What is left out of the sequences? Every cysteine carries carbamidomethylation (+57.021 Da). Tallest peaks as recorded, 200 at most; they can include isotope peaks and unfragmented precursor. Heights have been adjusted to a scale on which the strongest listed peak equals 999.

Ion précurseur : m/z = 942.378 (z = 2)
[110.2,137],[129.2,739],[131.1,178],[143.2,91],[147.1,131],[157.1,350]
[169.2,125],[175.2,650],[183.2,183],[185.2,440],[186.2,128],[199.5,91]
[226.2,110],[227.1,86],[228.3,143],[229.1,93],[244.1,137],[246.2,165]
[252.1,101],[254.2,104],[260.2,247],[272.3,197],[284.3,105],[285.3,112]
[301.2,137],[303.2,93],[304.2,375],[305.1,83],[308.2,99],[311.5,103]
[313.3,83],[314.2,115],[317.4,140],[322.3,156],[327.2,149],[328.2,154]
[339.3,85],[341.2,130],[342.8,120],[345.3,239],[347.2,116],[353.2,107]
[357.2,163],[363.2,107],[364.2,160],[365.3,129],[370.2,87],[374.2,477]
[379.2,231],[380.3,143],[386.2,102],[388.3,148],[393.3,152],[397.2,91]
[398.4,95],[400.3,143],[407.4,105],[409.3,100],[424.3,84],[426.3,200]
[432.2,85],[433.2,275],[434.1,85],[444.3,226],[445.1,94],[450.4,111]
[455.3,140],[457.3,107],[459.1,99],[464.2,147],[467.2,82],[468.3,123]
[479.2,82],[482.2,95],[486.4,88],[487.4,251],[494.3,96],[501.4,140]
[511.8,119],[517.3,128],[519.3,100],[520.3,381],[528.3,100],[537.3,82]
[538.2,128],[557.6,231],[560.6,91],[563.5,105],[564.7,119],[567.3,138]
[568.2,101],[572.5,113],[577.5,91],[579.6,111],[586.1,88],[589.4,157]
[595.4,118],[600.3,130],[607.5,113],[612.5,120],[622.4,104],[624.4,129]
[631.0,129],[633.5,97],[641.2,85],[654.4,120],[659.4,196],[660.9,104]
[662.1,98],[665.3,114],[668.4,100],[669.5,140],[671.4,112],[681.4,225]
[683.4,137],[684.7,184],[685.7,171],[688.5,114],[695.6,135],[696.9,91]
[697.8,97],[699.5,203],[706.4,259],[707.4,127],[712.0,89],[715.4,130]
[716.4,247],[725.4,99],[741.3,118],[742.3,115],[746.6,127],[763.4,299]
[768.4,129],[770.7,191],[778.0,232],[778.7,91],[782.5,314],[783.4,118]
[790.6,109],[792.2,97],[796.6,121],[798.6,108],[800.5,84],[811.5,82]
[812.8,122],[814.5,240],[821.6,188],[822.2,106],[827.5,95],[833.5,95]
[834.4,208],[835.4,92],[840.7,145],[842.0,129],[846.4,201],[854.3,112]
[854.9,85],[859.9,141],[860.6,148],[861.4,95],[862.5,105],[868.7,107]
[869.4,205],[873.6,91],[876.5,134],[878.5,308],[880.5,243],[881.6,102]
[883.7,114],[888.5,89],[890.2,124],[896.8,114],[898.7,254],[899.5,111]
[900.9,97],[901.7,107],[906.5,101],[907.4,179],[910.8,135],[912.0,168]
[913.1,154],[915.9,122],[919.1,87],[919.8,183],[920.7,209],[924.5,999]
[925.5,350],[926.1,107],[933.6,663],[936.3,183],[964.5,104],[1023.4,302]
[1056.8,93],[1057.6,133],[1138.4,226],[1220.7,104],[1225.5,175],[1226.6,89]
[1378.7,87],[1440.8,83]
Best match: IASSGDQSDSDDWSEER
Estimated confidence: 0.99
Alternatives: none found
PTMs: none
Elemental formula: C74H110N22O36
Monoisotopic mass: 1882.7453 Da
Cleavages seen: 11 of 16
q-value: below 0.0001
Precursor neutral mass: 1882.741 Da
Residues whose order the peaks leave open: I1-A2, S4-Q7
Fragment ions: 157.1 is a2; 175.2 is y1; 185.2 is b2; 254.2 is b3-18; 272.3 is b3; 304.2 is y2; 341.2 is b4-18; 388.3 is a5; 433.2 is y3; 434.1 is y3 iso1; 520.3 is y4; 659.4 is b7; 706.4 is y5; 707.4 is y5 iso1; 861.4 is b9; 933.6 is parent-18^2; 936.3 is y7; 1023.4 is y8; 1138.4 is y9; 1225.5 is y10; 1226.6 is y10 iso1

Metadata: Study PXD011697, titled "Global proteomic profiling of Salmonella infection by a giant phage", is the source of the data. The sample was digested using trypsin. Instrument | Orbitrap Fusion Lumos. Expect fragment mass errors of up to 0.5 m/z.